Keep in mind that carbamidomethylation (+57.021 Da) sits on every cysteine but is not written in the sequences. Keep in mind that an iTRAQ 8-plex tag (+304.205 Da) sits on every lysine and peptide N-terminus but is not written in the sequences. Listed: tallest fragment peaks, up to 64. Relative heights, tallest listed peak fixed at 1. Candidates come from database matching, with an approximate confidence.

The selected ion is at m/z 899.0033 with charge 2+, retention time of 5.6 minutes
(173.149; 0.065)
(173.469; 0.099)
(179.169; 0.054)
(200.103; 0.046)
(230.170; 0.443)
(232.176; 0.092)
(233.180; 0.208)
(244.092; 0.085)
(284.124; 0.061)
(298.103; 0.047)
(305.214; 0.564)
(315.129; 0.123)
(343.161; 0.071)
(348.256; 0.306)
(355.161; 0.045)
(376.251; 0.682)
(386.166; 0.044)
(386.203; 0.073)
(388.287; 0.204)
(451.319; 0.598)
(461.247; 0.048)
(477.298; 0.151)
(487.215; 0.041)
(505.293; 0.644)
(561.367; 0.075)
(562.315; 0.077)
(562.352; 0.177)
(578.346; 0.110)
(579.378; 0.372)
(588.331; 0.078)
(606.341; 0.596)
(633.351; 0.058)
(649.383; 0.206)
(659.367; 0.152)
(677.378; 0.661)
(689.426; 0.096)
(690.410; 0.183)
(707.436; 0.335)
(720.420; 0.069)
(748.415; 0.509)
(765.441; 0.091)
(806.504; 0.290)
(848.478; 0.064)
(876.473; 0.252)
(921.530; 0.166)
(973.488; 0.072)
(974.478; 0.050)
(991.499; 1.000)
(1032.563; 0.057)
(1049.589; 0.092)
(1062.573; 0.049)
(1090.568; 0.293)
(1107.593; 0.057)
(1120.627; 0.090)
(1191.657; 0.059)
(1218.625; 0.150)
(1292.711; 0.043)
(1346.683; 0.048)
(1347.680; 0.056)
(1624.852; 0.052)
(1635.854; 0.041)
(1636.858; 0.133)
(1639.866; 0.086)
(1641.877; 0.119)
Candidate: AETAAQDVQQK (secure)
PTMs: only the fixed ones | Share of listed intensity explained: 82% | Bond coverage: 10 of 10 | Protein match: Protein ZEO1 (ZEO1, Q08245) | Protein positions: 8-18 | Protein's organism: Saccharomyces cerevisiae | Residues whose order the peaks leave open: none
Peaks accounted for:
- 451.319: y1
- 579.378: y2
- 707.436: y3
- 806.504: y4
- 921.530: y5
- 1049.589: y6
- 1120.627: y7
- 1191.657: y8
- 1292.711: y9
- 376.251: b1
- 505.293: b2
- 606.341: b3
- 677.378: b4
- 748.415: b5
- 876.473: b6
- 991.499: b7
- 1090.568: b8
- 1218.625: b9
- 1346.683: b10
- 561.367: y2-H2O
- 562.352: y2-NH3
- 689.426: y3-H2O
- 690.410: y3-NH3
- 1032.563: y6-NH3
- 588.331: b3-H2O
- 659.367: b4-H2O
- 973.488: b7-H2O
- 974.478: b7-NH3
- 348.256: a1
- 477.298: a2
- 578.346: a3
- 649.383: a4
- 720.420: a5
- 848.478: a6
- 1062.573: a8
- 200.103: int(AQ)
- 244.092: int(QD)
- 315.129: int(AQD)
- 343.161: int(QDV)
- 386.166: int(AAQD)
- 305.214: whole tag
- 1347.680: b10 13C

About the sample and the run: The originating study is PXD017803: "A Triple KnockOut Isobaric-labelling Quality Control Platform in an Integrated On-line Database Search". The sample originates from Saccharomyces cerevisiae. Cleaved with trypsin. The experiment used HCD for fragmentation.